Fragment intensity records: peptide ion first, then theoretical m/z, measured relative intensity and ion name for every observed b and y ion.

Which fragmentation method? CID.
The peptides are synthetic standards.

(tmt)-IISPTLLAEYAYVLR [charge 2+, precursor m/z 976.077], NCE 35
343.254 56 b1
387.271 2 y3
456.338 50 b2
457.243 12 y7++
543.370 49 b3
550.335 5 y4
621.372 5 y5
704.895 1 y12++
741.471 10 b5
784.435 37 y6
804.953 1 y14++
854.555 28 b6
913.478 12 y7
984.515 18 y8
1038.676 12 b8
1097.599 24 y9
1167.719 28 b9
1210.683 9 y10
1311.731 7 y11
1330.782 9 b10
1401.819 8 b11
1408.783 100 y12
1495.816 89 y13
1564.882 5 b12
1608.900 77 y14
1663.951 6 b13
1777.035 8 b14

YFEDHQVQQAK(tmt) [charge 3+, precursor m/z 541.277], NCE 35
288.189 10 y3++
311.139 20 b2
346.637 2 b5++
352.219 17 y4++
376.276 90 y1
401.753 4 y5++
410.667 5 b6++
440.182 6 b3
447.313 89 y2
460.201 12 b7++
465.782 11 y6++
524.230 100 b8++
534.312 10 y7++
555.209 2 b4
575.371 70 y3
588.259 72 b9++
591.825 9 y8++
623.778 60 b10++
656.346 78 y9++
692.267 5 b5
703.430 7 y4
729.881 7 y10++
802.498 1 y5
820.326 5 b6
919.394 31 b7
1047.453 9 b8

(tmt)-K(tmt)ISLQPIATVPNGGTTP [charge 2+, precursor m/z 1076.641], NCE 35
587.428 4 b1
643.305 40 y7
655.434 9 b8++
700.512 4 b2
705.958 14 b9++
742.373 7 y8
755.492 10 b10++
787.544 2 b3
804.018 1 b11++
843.421 2 y9
861.040 4 b12++
889.551 5 b13++
900.628 8 b4
914.458 3 y10
918.061 5 b14++
968.585 19 b15++
1019.109 37 b16++
1027.542 5 y11
1028.687 46 b5
1124.595 9 y12
1125.740 4 b6
1238.824 20 b7
1309.861 16 b8
1410.908 18 b9
1509.977 100 b10

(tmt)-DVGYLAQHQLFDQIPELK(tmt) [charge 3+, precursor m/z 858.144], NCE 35
345.197 3 b1
358.231 2 y4++
376.276 18 y1
414.773 3 y5++
444.266 2 b2
489.360 9 y2
501.287 1 b3
536.316 2 y7++
557.298 6 b8++
609.850 1 y8++
618.402 4 y3
621.327 22 b9++
664.350 5 b4
666.392 2 y9++
677.869 23 b10++
715.455 100 y4
730.422 3 y10++
751.404 12 b11++
777.434 6 b5
798.951 6 y11++
808.917 26 b12++
828.539 18 y5
848.472 17 b6
862.980 1 y12++
872.946 29 b13++
898.499 3 y13++
929.488 61 b14++
955.041 1 y14++
956.598 11 y6
976.530 12 b7
978.015 6 b15++
1036.573 1 y15++
1042.536 7 b16++
1065.083 3 y16++
1071.625 11 y7
1099.078 7 b17++
1113.589 6 b8
1114.617 6 y17++
1218.693 9 y8
1241.648 4 b9
1331.777 5 y9
1354.732 2 b10
1459.836 2 y10

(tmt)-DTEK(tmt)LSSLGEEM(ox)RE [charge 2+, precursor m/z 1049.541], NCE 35
877.446 100 y13++
932.545 14 b4
976.014 14 b13++
1518.842 14 b10
1647.884 14 b11

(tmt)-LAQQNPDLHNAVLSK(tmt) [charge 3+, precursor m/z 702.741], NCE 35
343.254 5 b1
376.276 20 y1
414.291 4 b2
463.308 57 y2
499.303 20 y7++
542.350 7 b3
555.845 21 y8++
576.392 90 y3
613.359 2 y9++
623.841 50 b9++
661.885 12 y10++
670.409 15 b4
675.460 58 y4
680.862 90 b10++
716.381 100 b11++
718.907 3 y11++
746.497 45 y5
765.915 100 b12++
782.936 1 y12++
784.451 34 b5
822.457 41 b13++
846.965 1 y13++
860.540 57 y6
865.973 11 b14++
881.504 6 b6
882.484 8 y14++
996.531 68 b7
997.599 38 y7
1109.615 40 b8
1110.683 23 y8
1225.710 1 y9
1246.674 3 b9